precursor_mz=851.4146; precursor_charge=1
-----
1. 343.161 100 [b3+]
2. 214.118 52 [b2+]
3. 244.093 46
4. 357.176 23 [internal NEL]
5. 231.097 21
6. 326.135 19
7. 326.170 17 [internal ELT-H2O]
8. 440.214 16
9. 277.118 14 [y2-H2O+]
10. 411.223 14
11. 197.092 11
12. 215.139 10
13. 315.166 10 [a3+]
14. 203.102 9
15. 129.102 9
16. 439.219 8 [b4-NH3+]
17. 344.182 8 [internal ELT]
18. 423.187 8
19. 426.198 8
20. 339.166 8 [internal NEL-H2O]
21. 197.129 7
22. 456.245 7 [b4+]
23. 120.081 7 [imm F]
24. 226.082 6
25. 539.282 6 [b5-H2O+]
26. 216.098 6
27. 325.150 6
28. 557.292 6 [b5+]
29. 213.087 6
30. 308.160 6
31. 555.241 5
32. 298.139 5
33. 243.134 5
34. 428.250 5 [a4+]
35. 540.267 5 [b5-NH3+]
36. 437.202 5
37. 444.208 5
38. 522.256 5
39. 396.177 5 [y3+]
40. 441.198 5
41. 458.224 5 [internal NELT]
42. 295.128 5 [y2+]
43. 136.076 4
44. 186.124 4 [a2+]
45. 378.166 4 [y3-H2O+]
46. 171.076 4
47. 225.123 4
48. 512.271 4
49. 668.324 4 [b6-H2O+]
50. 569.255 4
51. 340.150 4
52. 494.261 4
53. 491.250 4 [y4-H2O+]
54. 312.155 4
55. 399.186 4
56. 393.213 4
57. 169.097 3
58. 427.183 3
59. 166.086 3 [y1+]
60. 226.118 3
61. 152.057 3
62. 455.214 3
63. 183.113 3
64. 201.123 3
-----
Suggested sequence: VNELTEF - high, 85%; else something else - very low, 15%
PTMs: none
Chemical formula: C38H58N8O14
Calculated monoisotopic mass: 850.4072 Da
Error: +0.1 ppm
Intensity explained: 50%
Bond coverage: 5 of 6
Residues whose order the peaks leave open: V1-N2

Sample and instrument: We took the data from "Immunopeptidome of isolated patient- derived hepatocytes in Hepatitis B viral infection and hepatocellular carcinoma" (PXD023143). Source organism: Homo sapiens. Recorded for this sample: extract: HLA-I bound peptides (immunoprecipitation). Note that the peptides were measured with no protease digestion. Peptides were fragmented with HCD and the spectra were recorded on Orbitrap Fusion Lumos.